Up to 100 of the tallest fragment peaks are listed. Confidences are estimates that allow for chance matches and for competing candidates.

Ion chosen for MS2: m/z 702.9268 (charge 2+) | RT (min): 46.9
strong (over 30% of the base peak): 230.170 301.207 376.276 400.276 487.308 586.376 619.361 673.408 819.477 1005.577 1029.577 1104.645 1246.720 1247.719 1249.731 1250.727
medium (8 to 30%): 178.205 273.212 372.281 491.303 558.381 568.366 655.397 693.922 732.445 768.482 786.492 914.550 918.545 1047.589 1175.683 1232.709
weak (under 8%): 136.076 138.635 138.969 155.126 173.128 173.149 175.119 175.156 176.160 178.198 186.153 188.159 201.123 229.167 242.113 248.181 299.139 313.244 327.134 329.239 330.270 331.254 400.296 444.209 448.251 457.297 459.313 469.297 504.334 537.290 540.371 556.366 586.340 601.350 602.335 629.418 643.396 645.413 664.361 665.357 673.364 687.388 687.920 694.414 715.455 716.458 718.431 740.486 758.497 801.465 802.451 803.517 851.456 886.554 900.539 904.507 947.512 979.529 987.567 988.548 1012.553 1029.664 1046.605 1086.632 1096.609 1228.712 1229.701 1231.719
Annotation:
ion	m/z
int SI-CO	173.13
int SI	201.12
tag ion	230.17
a1	273.21
b1	301.21
a2	372.28
y1	376.28
b2	400.28
int SIQD	444.21
a3	459.31
b3-H2O	469.30
b3	487.31
y2	491.30
a4	558.38
b4-H2O	568.37
b4	586.38
y3-H2O	601.35
y3-NH3	602.34
y3	619.36
a5	645.41
b5-H2O	655.40
b5	673.41
prec-H2O++	693.92
prec-NH3++	694.41
y4	732.45
a6	758.50
b6-H2O	768.48
b6	786.49
y5-H2O	801.47
y5-NH3	802.45
y5	819.48
a7	886.55
y6-H2O	900.54
b7	914.55
y6	918.55
y7-H2O	987.57
y7-NH3	988.55
y7	1005.58
b8-NH3	1012.55
b8	1029.58
y8-H2O	1086.63
y8	1104.65
Candidate: [+229.1629]-AVSVSIQDK[+229.1629]
How sure: confident, 99%
PTMs: a TMT 6/10/11-plex tag on the N-terminus and a TMT 6/10/11-plex tag on K9
Formula: C56[13C]8H111N13[15N]2O19
Calculated mass: 1403.8390 Da
From protein: Protein PBDC1 (Pbdc1, Q9D0B6)
Protein positions: 157-165
Organism: Mus musculus
Observed mass: 1403.839 Da

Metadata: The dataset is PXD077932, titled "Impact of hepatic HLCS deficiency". The sample was prepared from Mus musculus. Conditions of this sample: run type: fraction series; material: liver; genotype: Hlcs floxed; time: 24 h fasted; tmt mix: eGFP-injected control and iCre-injected Hlcs liver knockout; fraction: 5. Proteolysis: trypsin. The fragmentation method was HCD, and the measurements were made on Orbitrap Fusion Lumos.